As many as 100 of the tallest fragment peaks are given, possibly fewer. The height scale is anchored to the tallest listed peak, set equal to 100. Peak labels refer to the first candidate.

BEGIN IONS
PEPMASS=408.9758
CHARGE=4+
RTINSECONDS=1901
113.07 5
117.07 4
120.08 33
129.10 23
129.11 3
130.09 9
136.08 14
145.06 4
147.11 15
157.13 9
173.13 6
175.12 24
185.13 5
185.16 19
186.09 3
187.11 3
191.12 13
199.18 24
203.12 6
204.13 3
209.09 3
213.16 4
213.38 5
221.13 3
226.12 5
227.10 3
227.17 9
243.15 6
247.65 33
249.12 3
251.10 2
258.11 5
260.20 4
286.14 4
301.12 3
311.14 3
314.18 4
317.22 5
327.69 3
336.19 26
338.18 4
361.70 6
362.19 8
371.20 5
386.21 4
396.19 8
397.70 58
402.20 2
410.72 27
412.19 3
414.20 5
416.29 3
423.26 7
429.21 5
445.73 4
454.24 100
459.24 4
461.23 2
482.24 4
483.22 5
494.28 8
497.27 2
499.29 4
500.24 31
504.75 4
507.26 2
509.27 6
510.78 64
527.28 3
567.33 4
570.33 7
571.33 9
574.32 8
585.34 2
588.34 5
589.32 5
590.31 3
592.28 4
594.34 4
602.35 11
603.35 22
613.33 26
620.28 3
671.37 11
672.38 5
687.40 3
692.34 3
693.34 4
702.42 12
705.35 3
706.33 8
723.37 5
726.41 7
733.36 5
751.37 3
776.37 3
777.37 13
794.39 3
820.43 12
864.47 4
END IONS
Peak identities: 175.12: y1 +R, 494.28: y3 +YR, 247.65: y3^2+, 794.39: y6 +AND, 397.70: y6^2+, 454.24: y7^2+ +I, 510.78: y8^2+ +L, 567.33: y9^2+ +L, 243.15: b2 +NK, 429.21: b4 +GE, 500.24: b5 +A, 613.33: b6 +L, 726.41: b7 +L, 592.28: y4-NH3, 706.33: y5-NH3, 777.37: y6-NH3, 445.73: y7-NH3^2+, 594.34: y10-NH3^2+, 226.12: b2-NH3, 113.07: b2-H2O^2+, 412.19: b4-NH3, 482.24: b5-H2O, 483.22: b5-NH3, 585.34: a6, 157.13: int(AL-CO), 185.13: int(AL), 186.09: int(AN), 199.18: int(LL-CO), 227.17: int(LL), 258.11: int(GEA), 301.12: int(AND), 371.20: int(GEAL), 386.21: int(KGEA), 414.20: int(IAND), 129.11: imm. R, 136.08: imm. Y
Best candidate: NKGEALLIANDYRR (near certain, 99%)
Mods: none
Share of listed intensity explained: 53%
Backbone bonds with an ion: 8 of 13
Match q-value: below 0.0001
Order taken from the database: N1-K2, G3-E4, A9-D11, Y12-R13

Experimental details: Sample: Maribacter sp. MAR_2009_72. The peptides result from digestion with trypsin. Instrument: Q Exactive HF; fragmentation: HCD.